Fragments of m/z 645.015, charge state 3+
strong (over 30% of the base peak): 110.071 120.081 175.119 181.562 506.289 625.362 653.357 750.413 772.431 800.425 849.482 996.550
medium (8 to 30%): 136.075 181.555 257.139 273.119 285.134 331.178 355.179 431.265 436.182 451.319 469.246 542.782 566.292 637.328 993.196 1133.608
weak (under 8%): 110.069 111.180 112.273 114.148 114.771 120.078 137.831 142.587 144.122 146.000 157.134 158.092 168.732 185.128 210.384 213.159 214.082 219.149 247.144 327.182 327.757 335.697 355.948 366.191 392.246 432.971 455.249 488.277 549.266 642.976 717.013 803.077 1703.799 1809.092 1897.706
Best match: (+304.21)-SNFFHFVLALYDR
Reliability: confident
Mods: a TMTpro tag on the N-terminus
Molecular formula: C87[13C]7H134N20[15N]2O22
Calculated mass: 1932.0219 Da
Intensity explained: 77%
Backbone bonds with an ion: 10 of 12
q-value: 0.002
Order taken from the database: L10-D12
Explained peaks:
m/z 110.071: imm. H
m/z 120.081: imm. F
m/z 136.075: imm. Y
m/z 157.134: internal LA-CO
m/z 158.092: y1-NH3
m/z 175.119: y1
m/z 185.128: internal LA
m/z 213.159: internal VL
m/z 219.149: internal FV-CO
m/z 247.144: internal FV
m/z 257.139: internal FH-CO
m/z 273.119: y2-NH3
m/z 285.134: internal FH
m/z 392.246: b1
m/z 431.265: internal FVLA
m/z 436.182: y3-NH3
m/z 469.246: b5^2+
m/z 488.277: b2-H2O
m/z 506.289: b2
m/z 542.782: b6^2+
m/z 549.266: y4-NH3
m/z 566.292: y4
m/z 625.362: a3
m/z 637.328: y5
m/z 653.357: b3
m/z 750.413: y6
m/z 772.431: a4
m/z 800.425: b4
m/z 849.482: y7
m/z 996.550: y8
m/z 1133.608: y9

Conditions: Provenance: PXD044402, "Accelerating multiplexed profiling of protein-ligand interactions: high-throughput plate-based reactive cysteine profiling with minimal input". The analysed material came from Homo sapiens. Recorded for this sample: strain: HEK293T; material: cell lysate; extract: DBIA-labelled cysteine peptides, streptavidin enrichment. The digestion used trypsin. Mass spectrometer: Orbitrap Eclipse. Fragmentation method: HCD.